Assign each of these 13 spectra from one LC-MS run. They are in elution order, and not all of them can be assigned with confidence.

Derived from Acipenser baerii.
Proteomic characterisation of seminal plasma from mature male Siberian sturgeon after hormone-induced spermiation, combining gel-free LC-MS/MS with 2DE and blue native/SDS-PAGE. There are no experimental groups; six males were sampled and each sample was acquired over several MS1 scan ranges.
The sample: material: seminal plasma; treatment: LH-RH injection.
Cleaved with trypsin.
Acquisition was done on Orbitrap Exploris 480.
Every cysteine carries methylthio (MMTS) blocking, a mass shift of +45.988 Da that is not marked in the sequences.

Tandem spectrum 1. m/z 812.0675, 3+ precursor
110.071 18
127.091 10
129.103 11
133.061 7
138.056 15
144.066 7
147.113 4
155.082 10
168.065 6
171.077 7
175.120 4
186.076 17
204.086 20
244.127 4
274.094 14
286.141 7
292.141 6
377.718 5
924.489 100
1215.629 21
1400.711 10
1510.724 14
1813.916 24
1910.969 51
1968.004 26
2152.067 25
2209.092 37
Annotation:
175.120,y1 +R
377.718,y8++
924.489,y10 +P(ox)G
1215.629,y13 +PGH
1400.711,y15 +GQ
1813.916,y19
1910.969,y20 +P
1968.004,y21 +G
2152.067,y23 +PS
2209.092,y24 +G
155.082,b2 +GP
1510.724,b17
171.077,int(P(ox)G)
292.141,int(PGH)
110.071,imm(H)
Sequences that fit: {"GPAGPSGPP(ox)GKDGQPGHP(ox)GPIGPAGSR": 0.30}
Measured neutral mass: 2433.181 Da

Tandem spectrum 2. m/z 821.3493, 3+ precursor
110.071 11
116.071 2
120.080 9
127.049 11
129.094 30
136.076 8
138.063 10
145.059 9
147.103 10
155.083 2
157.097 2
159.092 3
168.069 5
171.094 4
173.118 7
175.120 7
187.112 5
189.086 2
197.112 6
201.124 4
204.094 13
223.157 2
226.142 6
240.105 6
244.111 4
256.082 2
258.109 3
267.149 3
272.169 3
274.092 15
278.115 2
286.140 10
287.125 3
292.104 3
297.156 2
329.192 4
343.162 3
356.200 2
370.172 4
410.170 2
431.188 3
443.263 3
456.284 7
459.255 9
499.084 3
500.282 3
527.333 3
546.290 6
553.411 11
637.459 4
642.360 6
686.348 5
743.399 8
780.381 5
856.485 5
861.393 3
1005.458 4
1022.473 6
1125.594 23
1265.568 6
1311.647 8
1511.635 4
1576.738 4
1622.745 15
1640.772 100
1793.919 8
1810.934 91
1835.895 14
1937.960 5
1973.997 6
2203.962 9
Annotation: nothing assigned
Sequences that fit: unknown
Measured neutral mass: 2461.026 Da

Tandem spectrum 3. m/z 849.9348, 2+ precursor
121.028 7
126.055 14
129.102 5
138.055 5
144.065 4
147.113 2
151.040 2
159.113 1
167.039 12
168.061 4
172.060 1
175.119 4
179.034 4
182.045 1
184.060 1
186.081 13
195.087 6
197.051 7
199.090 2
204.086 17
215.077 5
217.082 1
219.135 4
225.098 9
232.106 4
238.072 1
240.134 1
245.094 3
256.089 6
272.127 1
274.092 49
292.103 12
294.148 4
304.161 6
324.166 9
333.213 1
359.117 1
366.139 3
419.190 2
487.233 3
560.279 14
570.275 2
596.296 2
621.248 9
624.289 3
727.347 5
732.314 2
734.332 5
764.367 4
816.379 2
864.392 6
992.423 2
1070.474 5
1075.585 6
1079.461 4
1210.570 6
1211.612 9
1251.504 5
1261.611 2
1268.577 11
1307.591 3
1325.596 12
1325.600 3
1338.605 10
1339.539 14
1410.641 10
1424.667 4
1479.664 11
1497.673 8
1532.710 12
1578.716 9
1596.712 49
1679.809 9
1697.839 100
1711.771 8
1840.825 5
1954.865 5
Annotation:
147.113,y1 +K
333.213,y3 +SV
1075.585,y9
225.098,b2 +SH
324.166,b3 +V
487.233,b4 +Y
624.289,b5 +H
727.347,b12++
129.102,y1-H2O
596.296,a5
Sequences that fit: {"SHVYHYDLLTHSVK": 0.45}
Measured neutral mass: 1697.855 Da

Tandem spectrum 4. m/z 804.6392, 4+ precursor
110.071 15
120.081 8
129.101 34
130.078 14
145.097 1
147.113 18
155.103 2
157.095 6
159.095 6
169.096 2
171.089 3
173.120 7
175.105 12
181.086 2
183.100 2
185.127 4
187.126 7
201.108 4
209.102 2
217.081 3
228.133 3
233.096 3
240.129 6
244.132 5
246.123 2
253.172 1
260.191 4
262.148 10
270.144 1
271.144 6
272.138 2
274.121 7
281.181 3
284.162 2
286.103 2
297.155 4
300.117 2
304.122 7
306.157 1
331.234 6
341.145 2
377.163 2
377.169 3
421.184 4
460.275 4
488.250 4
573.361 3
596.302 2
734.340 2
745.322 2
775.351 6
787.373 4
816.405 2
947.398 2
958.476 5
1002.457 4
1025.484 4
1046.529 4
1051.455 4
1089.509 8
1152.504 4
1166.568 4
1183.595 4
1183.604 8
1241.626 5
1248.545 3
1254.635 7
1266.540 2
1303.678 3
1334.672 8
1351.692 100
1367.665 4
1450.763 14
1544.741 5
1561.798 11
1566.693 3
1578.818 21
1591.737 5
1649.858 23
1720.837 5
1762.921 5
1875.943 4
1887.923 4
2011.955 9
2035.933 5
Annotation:
262.148,y2 +SR
488.250,y4 +PE
1046.529,y9
1183.604,y10 +H
1254.635,y11 +A
1351.692,y12 +P
1450.763,y13 +V
1578.818,y14 +Q
1649.858,y15 +A
1762.921,y16 +L
217.081,b2 +TD
958.476,y8-NH3
1166.568,y10-NH3
1334.672,y12-NH3
1561.798,y14-NH3
300.117,b3-H2O
169.096,int(AP)
185.127,int(LA)
209.102,int(AH)
228.133,int(NL)
233.096,int(MT)
270.144,int(TAP)
306.157,int(PAH)
110.071,imm(H)
Sequences that fit: {"TDTAPPSDYKNCNLAQVPAHAVMTRPESR": 0.90}
Calculated mass: 3214.4958 Da
Measured neutral mass: 3214.528 Da
Peptide ends: one end was not made by the enzyme
Order not shown by the fragments: T1-D2, T3-N13, A21-R25, P26-E27, S28-R29

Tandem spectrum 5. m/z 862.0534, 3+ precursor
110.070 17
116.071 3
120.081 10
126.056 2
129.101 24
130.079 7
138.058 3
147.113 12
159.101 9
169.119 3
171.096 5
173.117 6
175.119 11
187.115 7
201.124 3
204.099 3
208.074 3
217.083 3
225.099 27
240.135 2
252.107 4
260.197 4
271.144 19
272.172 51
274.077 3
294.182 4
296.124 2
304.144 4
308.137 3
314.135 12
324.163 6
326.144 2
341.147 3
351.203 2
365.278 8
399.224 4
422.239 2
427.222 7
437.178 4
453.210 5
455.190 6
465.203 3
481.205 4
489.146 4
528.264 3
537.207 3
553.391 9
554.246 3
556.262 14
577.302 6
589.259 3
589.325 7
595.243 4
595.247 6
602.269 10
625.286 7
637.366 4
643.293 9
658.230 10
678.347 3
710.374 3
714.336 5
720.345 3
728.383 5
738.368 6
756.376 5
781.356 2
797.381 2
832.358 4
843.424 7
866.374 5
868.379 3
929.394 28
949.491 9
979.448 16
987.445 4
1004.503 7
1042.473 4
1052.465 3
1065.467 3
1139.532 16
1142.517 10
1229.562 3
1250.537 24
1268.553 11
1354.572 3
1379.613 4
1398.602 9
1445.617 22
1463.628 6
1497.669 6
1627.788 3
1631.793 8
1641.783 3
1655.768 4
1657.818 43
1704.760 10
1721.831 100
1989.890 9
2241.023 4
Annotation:
175.119,y1 +R
272.172,y2 +P
589.259,y5 +SN(deam)D
832.358,y7 +NE
929.394,y8 +P
465.203,y8++
1042.473,y9 +L
1139.532,y10 +P
866.374,b8
979.448,b9 +L
1142.517,b10 +Y
1229.562,b11 +S
1445.617,b13 +TD
1655.768,b15 +PL
868.379,b16-NH3++
296.124,int(TDP-H2O)
314.135,int(TDP)
341.147,int(PNE)
422.239,int(PLPN)
427.222,int(TDPL)
658.230,int(PNESN(deam)D)
Sequences that fit: {"GTDSGREYLYSTDPLPNESN(deam)DPR": 0.85, "GTDSGREYLYSTDPLPN(deam)ESNDPR": 0.05}
The site of the modification is ambiguous.
Calculated mass: 2583.1361 Da
Measured neutral mass: 2583.138 Da
Order not shown by the fragments: G1-Y8, T12-D13, N17-E18, S19-D21

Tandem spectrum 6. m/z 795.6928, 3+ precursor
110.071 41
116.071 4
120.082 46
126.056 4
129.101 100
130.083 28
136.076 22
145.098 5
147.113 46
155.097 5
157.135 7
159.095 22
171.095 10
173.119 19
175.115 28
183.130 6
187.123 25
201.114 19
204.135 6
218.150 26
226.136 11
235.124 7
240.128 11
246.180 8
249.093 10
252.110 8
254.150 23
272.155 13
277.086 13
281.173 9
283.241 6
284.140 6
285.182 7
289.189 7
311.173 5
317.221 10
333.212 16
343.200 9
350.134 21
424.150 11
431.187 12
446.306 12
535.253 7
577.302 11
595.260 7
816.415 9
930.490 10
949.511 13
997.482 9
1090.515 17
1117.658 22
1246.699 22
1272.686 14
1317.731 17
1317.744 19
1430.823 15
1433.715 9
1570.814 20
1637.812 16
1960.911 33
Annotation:
147.113,y1 +K
218.150,y2 +A
289.189,y3 +A
145.098,y3++
535.253,y5 +MD
997.482,y9
1960.911,y18
277.086,b2 +M(ox)E
424.150,b3 +F
129.101,y1-H2O
272.155,y3-NH3
249.093,a2
311.173,int(PVN)
350.134,int(DSF)
110.071,imm(H)
120.082,imm(F)
Sequences that fit: {"M(ox)EFPVNHGDTKDDSFIMDAAK selected as M+1": 0.80}
Measured neutral mass: 2384.057 Da (M+1 peak)

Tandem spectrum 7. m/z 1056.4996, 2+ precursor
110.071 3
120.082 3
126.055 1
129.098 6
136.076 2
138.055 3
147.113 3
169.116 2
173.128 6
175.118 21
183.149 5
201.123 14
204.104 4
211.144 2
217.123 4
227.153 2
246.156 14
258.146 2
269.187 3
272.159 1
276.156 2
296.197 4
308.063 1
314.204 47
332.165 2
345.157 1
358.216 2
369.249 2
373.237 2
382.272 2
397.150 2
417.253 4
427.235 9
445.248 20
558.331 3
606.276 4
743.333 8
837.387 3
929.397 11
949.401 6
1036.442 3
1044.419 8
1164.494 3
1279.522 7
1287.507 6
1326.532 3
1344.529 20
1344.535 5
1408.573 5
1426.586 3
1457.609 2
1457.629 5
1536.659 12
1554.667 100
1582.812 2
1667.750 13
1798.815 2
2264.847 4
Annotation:
147.113,y1 +K
276.156,y2 +E
606.276,y5 +SQN(deam)
743.333,y6 +H
929.397,y8 +GE
1044.419,y9 +D
1287.507,y12 +GAD
1344.529,y13 +G
1457.609,y14 +I
1554.667,y15 +P
1667.750,y16 +L
1798.815,y17 +M
201.123,b2 +SI
314.204,b3 +I
445.248,b4 +M
558.331,b5 +L
258.146,y2-H2O
1326.532,y13-H2O
1536.659,y15-H2O
296.197,b3-H2O
427.235,b4-H2O
173.128,a2
417.253,a4
183.149,int(LP-CO)
211.144,int(LP)
358.216,int(IIM)
110.071,imm(H)
Sequences that fit: {"SIIMLPIGGADDGEHSQN(deam)EK": 0.65, "SIIMLPIGGADDGEHSQ(deam)NEK": 0.35}
The site of the modification is ambiguous.
Measured neutral mass: 2110.985 Da

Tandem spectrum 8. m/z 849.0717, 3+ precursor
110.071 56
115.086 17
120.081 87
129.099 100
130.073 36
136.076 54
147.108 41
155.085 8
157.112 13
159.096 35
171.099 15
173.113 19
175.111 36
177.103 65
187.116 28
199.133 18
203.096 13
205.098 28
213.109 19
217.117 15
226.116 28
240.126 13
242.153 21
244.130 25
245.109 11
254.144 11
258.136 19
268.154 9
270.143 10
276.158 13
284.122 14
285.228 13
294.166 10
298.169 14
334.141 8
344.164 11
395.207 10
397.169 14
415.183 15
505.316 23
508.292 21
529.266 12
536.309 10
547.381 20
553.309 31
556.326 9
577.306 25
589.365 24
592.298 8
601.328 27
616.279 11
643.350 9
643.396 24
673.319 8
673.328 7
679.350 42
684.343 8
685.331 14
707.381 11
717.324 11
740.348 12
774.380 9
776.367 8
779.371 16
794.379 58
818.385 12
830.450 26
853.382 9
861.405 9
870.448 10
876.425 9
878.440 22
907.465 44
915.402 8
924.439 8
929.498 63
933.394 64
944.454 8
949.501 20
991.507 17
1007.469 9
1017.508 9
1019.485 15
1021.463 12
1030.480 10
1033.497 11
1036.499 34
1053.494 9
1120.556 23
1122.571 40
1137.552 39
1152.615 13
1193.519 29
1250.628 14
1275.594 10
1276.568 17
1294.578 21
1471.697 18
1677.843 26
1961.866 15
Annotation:
395.207,y3 +YGR
508.292,y4 +L
679.350,y6 +GN
794.379,y7 +N(deam)
907.465,y8 +I
1036.499,y9 +E
1137.552,y10 +T
1250.628,y11 +L
616.279,b5
717.324,b6 +T
933.394,b8 +TD
1193.519,b10 +PY
1294.578,b11 +T
1019.485,y9-NH3
915.402,b8-H2O
1276.568,b11-H2O
415.183,int(TTDP)
136.076,imm(Y)
Sequences that fit: {"KEDGWTTDPYTLTEIN(deam)GNLYGR selected as M+1": 0.90}
Calculated mass: 2543.1816 Da
Measured neutral mass: 2544.193 Da (M+1 peak)
Order not shown by the fragments: K1-W5, T7-D8, P9-Y10, G17-N18, Y20-R22

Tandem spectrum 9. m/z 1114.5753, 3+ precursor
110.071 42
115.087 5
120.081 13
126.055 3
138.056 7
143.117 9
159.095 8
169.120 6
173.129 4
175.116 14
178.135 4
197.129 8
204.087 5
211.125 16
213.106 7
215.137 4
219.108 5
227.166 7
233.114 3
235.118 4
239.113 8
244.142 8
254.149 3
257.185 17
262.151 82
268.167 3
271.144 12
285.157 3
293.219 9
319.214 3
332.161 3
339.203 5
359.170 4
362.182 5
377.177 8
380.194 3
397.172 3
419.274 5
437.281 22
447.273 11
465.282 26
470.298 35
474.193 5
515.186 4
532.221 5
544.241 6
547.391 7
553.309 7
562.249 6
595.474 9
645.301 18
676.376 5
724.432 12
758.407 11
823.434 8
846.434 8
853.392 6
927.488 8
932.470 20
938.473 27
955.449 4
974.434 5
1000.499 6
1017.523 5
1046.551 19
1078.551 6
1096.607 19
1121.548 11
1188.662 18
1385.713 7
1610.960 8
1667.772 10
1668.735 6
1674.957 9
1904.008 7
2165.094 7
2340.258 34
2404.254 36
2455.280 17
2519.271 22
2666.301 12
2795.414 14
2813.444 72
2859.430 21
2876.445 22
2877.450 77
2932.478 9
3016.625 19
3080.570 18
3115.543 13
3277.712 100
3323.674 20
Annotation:
175.116,y1 +R
262.151,y2 +S
758.407,y7
932.470,y9 +SS
2519.271,y23
2666.301,y24 +F
2877.450,y26 +PN
3115.543,y28 +TH
465.282,b4
676.376,b6 +PN
823.434,b7 +F
3080.570,b28
244.142,y2-H2O
359.170,y3-NH3
2859.430,y26-H2O
447.273,b4-H2O
110.071,imm(H)
120.081,imm(F)
Sequences that fit: {"IITHPNFNGNTLDNDIM(diox)LIKLSSPATLNSR": 0.35}
Measured neutral mass: 3340.704 Da

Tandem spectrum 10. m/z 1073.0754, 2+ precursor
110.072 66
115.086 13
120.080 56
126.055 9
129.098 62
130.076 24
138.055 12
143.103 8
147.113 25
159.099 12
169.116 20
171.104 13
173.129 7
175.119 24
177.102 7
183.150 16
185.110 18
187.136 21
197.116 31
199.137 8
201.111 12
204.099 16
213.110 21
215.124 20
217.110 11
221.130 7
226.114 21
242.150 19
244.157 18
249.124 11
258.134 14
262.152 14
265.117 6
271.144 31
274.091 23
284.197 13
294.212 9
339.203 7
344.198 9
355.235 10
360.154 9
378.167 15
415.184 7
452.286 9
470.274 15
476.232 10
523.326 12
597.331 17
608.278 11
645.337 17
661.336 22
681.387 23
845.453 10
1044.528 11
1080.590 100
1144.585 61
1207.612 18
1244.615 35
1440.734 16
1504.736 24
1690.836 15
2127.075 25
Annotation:
147.113,y1 +K
476.232,y4 +AEE
1244.615,y12
1504.736,y14 +LM(ox)
1690.836,y16 +SV
284.197,b3 +LGI
355.235,b4 +A
1440.734,y14-CH4SO
523.326,b6-H2O
Sequences that fit: {"LGIAVSVLM(ox)GANIANEVAEEK selected as M+1": 0.90}
Calculated mass: 2143.1195 Da
Measured neutral mass: 2144.136 Da (M+1 peak)
Order not shown by the fragments: L1-I3, S6-V7, L8-M9, G10-V17, A18-E20

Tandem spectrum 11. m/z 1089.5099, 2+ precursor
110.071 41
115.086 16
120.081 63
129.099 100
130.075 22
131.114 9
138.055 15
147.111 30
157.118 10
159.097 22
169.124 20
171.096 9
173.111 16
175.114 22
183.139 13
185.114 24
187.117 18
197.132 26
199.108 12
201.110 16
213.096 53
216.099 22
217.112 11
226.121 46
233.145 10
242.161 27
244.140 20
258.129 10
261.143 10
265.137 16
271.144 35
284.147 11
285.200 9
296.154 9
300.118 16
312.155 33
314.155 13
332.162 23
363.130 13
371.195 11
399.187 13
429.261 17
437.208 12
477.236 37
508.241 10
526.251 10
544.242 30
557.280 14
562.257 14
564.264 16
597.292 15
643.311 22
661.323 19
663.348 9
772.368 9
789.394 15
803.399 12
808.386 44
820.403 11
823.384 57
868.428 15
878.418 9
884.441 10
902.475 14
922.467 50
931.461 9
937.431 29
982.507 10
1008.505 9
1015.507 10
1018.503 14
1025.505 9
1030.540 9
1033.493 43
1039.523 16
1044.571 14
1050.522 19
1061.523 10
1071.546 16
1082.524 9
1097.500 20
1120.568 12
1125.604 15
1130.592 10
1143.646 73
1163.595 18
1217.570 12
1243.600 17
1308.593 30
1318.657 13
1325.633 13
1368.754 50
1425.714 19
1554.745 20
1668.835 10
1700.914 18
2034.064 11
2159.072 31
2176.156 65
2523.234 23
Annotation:
147.111,y1 +K
597.292,y5
823.384,y7 +PE
937.431,y8 +N
1050.522,y9 +L
1163.595,y10 +L
1425.714,y12 +DF
1554.745,y13 +E
216.099,b2 +SQ
363.130,b3 +M(ox)
1033.493,y9-NH3
120.081,imm(F)
Sequences that fit: {"SQM(ox)LFEDFLLNPEGYTEK selected as M+1": 0.99}
Calculated mass: 2176.0034 Da
Measured neutral mass: 2177.005 Da (M+1 peak)
Order not shown by the fragments: S1-Q2, L4-F5, D7-F8, P12-E13, G14-E17

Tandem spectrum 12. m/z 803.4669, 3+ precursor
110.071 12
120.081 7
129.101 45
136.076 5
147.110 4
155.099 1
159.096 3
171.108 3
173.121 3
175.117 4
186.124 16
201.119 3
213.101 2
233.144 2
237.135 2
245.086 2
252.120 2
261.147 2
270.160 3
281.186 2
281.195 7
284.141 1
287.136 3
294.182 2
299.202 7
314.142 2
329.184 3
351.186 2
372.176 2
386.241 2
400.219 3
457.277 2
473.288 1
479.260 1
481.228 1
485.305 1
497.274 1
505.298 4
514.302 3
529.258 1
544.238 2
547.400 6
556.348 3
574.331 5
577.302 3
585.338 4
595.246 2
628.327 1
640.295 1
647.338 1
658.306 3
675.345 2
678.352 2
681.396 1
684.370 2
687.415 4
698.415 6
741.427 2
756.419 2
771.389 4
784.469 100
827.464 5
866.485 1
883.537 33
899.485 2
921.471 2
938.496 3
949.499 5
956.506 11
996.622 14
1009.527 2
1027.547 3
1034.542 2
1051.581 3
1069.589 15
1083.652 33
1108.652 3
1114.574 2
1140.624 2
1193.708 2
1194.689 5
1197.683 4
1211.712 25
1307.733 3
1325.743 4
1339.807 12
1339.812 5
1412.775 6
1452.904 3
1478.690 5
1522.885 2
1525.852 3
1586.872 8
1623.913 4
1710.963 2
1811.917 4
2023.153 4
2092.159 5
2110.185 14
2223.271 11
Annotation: nothing assigned
Sequences that fit: unidentified
Measured neutral mass: 2407.379 Da

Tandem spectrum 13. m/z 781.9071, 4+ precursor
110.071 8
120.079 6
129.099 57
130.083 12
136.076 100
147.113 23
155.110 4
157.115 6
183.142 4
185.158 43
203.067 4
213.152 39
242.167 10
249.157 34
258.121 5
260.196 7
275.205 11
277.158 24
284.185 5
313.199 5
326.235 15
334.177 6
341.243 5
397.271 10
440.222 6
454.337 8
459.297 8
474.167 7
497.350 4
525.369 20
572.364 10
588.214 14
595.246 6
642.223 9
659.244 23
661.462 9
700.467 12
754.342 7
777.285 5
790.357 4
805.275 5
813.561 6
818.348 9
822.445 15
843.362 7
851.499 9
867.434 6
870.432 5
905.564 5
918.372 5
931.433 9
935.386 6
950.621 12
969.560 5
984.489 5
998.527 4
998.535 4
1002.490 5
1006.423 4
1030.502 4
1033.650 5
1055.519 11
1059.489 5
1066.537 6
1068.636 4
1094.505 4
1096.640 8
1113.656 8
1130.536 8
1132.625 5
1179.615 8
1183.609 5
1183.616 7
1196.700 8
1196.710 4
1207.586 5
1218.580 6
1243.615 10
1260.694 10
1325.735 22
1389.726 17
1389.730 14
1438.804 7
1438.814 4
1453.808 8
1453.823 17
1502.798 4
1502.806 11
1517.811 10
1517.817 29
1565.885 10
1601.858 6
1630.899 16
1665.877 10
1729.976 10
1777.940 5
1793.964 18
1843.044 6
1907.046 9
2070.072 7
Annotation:
147.113,y1 +K
275.205,y2 +K
700.467,y6
813.561,y7 +I
950.621,y8 +H
1260.694,y10 +YM(ox)
1389.730,y11 +E
1517.817,y13 +GA
1630.899,y14 +L
1793.964,y15 +Y
1907.046,y16 +L
2070.072,y17 +Y
870.432,b8
984.489,b9 +N
1055.519,b10 +A
1218.580,b11 +Y
1033.650,y9-CH4SO
1196.710,y10-CH4SO
1453.823,y13-CH4SO
1843.044,y16-CH4SO
334.177,int(YLG)
474.167,int(PDNM(ox))
659.244,int(PDNM(ox)NA)
110.071,imm(H)
136.076,imm(Y)
Sequences that fit: {"LVLAPDNM(ox)NAYLYLGAEYM(ox)HIIQALKK": 0.65, "LVLAP(ox)DNMNAYLYLGAEYM(ox)HIIQALKK": 0.05}
The site of the modification is ambiguous.
Measured neutral mass: 3123.599 Da